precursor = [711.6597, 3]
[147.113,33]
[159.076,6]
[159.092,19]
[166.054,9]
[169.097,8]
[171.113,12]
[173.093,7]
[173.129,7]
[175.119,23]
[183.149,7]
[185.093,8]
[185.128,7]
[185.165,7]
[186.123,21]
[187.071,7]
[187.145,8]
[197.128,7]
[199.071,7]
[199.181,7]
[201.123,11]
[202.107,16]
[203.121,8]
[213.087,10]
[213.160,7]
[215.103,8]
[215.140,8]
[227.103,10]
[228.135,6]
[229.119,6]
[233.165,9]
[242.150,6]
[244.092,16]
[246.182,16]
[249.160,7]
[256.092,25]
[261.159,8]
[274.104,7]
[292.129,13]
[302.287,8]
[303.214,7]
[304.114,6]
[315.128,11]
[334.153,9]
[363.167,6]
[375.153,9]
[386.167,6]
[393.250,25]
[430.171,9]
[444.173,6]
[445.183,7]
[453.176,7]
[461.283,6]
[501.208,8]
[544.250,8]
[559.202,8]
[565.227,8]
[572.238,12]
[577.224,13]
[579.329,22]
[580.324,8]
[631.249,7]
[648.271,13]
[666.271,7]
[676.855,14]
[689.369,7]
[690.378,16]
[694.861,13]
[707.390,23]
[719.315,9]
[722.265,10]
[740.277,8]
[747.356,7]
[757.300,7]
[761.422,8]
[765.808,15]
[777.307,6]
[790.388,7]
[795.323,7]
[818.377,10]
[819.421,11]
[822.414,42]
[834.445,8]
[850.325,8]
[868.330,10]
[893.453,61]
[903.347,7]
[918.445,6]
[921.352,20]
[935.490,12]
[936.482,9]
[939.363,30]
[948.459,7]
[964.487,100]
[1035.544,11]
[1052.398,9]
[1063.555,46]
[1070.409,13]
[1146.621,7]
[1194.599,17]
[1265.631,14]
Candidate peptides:
#1 GSETSDYQAMVAADQWFVK 99%
PTMs: none
Formula: C94H137N23O32S
Calculated mass: 2131.9521 Da
Share of listed intensity explained: 56%
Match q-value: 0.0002
From protein: Uncharacterized protein (Esi_0317_0026, D7FWX5)
Organism: Ectocarpus siliculosus
Measured neutral mass: 2131.957 Da
Residues whose order the peaks leave open: G1-E3, S5-Y7
What each peak is: 147.113 y1 | 159.076 internal AD-28 | 159.092 immonium W | 171.113 internal VA | 187.071 internal AD | 197.128 y3^2 | 242.150 internal VAA | 244.092 internal DQ | 246.182 y2 | 256.092 b3-18 | 274.104 b3 | 292.129 internal YQ | 304.114 internal TSD | 315.128 internal ADQ | 334.153 internal WF | 363.167 internal YQA | 375.153 b4 | 386.167 internal AADQ | 393.250 y3 | 430.171 internal DQW | 444.173 b5-18 | 501.208 internal ADQW | 559.202 b6-18 | 579.329 y4 | 707.390 y5 | 722.265 b7-18 | 740.277 b7 | 822.414 y6 | 850.325 b8-18 | 868.330 b8 | 893.453 y7 | 921.352 b9-18 | 939.363 b9 | 964.487 y8 | 1052.398 b10-18 | 1063.555 y9 | 1070.409 b10 | 1194.599 y10 | 1265.631 y11

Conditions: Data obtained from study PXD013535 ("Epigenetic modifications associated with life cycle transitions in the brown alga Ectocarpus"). Sample origin: Ectocarpus siliculosus. Sample details: strain: Ec32; material: histones from isolated nuclei; extract: acid-extracted histones, SDS-PAGE gel band, protease digest. Proteins were digested with trypsin. MS instrument: Q Exactive HF-X | fragmentation: HCD.